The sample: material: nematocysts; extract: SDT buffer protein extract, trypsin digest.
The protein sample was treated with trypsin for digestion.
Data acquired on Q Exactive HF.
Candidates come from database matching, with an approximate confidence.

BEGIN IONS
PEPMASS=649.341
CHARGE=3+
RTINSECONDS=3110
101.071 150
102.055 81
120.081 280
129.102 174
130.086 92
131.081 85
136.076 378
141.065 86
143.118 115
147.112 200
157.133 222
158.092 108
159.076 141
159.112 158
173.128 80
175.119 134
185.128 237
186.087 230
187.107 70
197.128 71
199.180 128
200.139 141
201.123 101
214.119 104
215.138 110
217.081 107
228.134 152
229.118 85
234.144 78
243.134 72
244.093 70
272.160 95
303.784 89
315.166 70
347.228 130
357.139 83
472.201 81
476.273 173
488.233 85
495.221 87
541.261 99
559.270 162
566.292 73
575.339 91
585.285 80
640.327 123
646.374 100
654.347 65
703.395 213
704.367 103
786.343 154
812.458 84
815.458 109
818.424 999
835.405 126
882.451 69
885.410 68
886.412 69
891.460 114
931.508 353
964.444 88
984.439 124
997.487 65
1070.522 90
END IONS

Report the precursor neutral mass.
1945.001 Da. Working: subtract the proton mass 1.00728 from the m/z, then multiply by 3.

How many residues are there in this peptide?
The peptide has 20 residues.

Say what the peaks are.
101.071 [imm Q]; 102.055 [imm E]; 129.102 [y1-H2O]; 130.086 [y1-NH3]; 147.112 [y1]; 157.133 [a2]; 185.128 [b2]; 228.134 [GAV internal]; 234.144 [y2]; 244.093 [N[Deamidated]GA internal]; 272.160 [b3]; 347.228 [y3]; 476.273 [y4]; 488.233 [b5]; 541.261 [b6-H2O]; 559.270 [b6]; 575.339 [y5]; 646.374 [y6]; 654.347 [b7-H2O]; 703.395 [y7]; 818.424 [y8]; 931.508 [y9]; 997.487 [b11-H2O]

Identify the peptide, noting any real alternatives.
IASESALGTGQLN[Deamidated]GAVELSK (prob. 99%)

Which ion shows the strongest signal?
The ion y8 gives the peak at m/z 818.424; it corresponds to the last 8 residues (NGAVELSK), charge 1+.

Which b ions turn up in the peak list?
b2, b3, b5 and b6.

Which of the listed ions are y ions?
y1, y2, y3, y4, y5, y6, y7, y8 and y9.